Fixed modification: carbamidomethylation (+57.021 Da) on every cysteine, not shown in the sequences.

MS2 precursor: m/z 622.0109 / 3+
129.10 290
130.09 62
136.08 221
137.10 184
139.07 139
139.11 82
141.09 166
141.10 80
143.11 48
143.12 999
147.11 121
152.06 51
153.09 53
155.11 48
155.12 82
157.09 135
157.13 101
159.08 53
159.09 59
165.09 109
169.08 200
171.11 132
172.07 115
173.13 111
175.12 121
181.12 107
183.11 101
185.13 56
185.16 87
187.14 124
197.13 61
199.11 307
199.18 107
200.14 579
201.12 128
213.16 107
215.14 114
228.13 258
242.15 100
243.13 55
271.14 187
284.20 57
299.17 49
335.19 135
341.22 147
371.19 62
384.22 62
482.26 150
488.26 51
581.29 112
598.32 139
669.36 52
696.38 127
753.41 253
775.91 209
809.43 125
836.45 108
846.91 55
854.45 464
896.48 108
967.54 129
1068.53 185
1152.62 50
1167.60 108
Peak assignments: 147.11 (y1) | 335.19 (y3) | 482.26 (y4) | 753.41 (y7) | 854.45 (y8) | 967.54 (y9) | 1152.62 (y11) | 228.13 (b2) | 341.22 (b3) | 598.32 (b5) | 896.48 (b8) | 129.10 (y1-H2O) | 130.09 (y1-NH3) | 836.45 (y8-H2O) | 581.29 (b5-NH3) | 200.14 (a2) | 299.17 (int INA) | 371.19 (int LEQ)
Candidate: NILEQINALTGTLFTSK with an M+1 precursor, 90%
Mods: none | Cleavages seen: 10 of 16 | Taxon: Homo sapiens | Residues the ladder does not order: N1-I2, E4-Q5, N7-A8, G11-L13, T15-S16

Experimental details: The analysed material came from Homo sapiens. Recorded for this sample: material: lung tissue; clinical group: lung adenocarcinoma tumor; method: nanoLC-MS/MS, Q Exactive Plus, data-dependent, label-free. Protease for the digest: trypsin. Note that fragmentation was by HCD.